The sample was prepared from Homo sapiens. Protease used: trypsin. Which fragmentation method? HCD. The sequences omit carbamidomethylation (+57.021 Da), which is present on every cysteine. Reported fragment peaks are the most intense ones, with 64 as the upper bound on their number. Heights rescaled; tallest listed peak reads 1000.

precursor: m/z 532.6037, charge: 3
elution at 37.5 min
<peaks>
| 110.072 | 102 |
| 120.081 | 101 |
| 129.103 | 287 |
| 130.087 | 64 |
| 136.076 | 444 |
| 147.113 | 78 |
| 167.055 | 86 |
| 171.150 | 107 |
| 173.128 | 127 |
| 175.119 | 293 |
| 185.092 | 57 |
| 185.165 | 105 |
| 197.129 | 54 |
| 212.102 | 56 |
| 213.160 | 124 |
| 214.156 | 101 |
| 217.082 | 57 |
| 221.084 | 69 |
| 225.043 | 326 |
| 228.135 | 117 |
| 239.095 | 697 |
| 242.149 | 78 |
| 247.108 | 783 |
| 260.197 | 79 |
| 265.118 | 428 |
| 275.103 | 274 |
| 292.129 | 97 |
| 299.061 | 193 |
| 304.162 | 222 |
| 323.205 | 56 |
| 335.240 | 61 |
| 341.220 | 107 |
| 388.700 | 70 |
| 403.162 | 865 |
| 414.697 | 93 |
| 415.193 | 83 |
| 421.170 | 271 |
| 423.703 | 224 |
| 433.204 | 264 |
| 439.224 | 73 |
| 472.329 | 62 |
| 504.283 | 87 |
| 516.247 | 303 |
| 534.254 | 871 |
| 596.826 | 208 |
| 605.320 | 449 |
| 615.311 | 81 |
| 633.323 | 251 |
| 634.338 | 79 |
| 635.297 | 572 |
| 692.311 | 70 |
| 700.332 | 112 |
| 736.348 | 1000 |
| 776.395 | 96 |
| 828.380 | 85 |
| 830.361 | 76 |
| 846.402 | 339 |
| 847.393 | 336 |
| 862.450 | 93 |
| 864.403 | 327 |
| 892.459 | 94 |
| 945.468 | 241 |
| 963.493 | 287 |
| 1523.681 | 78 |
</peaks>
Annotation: 175.119 y1 | 304.162 y2 | 433.204 y3 | 635.297 y5 | 736.348 y6 | 864.403 y7 | 421.170 b3 | 534.254 b4 | 633.323 b5 | 415.193 y3-18 | 846.402 y7-18 | 423.703 y7-18^2+ | 945.468 y8-18 | 275.103 b2-18 | 403.162 b3-18 | 516.247 b4-18 | 615.311 b5-18 | 265.118 a2 | 185.165 int. LV-28 | 213.160 int. LV | 214.156 int. QL-28 | 228.135 int. VQ | 242.149 int. QL | 292.129 int. YQ | 341.220 int. QLV | 504.283 int. YQLV | 136.076 Imm-Y
Candidate: EYQLVVQTTTEER 99%
Molecular formula: C68H110N18O26; Calculated monoisotopic mass: 1594.7839 Da; Share of listed intensity explained: 58%; From protein: Kinetochore protein NDC80 homolog (NDC80, O14777); Position in protein: 563-575; Protein's organism: Homo sapiens; Measured neutral mass: 1594.789 Da; Order taken from the database: E1-Q3